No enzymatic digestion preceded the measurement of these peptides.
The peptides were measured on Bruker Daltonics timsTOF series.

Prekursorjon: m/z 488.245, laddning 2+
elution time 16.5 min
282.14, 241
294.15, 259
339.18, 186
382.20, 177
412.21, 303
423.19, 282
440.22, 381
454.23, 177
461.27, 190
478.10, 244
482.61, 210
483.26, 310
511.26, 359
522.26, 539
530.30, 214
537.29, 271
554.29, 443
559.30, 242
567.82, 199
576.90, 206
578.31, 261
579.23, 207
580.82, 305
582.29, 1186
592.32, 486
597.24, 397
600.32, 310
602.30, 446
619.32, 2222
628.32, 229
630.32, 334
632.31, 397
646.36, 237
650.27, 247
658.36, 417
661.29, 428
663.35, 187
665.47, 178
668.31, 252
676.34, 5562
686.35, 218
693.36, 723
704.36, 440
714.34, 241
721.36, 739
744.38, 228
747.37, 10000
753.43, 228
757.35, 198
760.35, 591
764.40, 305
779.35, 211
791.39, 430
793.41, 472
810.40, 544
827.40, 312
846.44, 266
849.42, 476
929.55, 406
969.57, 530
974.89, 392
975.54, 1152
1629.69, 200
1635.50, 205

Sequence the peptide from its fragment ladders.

Precursor (2+) at m/z 488.245: neutral mass 974.475 Da.

In the y series, reading runs from the C-terminus and begins at water plus a proton (19.018):
y 522.26: +503.24 = a stretch that the mass alone does not identify
y 619.32: +97.06 = P
y 676.34: +57.02 = G
y 747.37: +71.03 = A
y 846.44: +99.07 = V
From the final y ion to the whole peptide (MH+): 129.04 = E

b series, read from the N-terminus, beginning at a proton (1.007):
b 454.23: +453.22 = a stretch that the mass alone does not identify
b 810.40: +356.17 = a stretch that the mass alone does not identify
How far from the last b ion to MH+ minus water? 147.07 = F

So far the sequence reads EVAGP<gap 356.17>F, with masses in place of the unread parts.

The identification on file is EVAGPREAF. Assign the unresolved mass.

Gap 356.17 -> REA (356.181)
Its calculated mass is 974.482 Da, and the precursor gives 974.475.

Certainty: very high, 99%
Annotated peaks:
b3-H2O: 282.14
internal GPRE: 440.22
b5: 454.23
y4: 522.26
b6-H2O: 592.32
y5: 619.32
y6: 676.34
b7-H2O: 721.36
y7: 747.37
b8: 810.40
y8: 846.44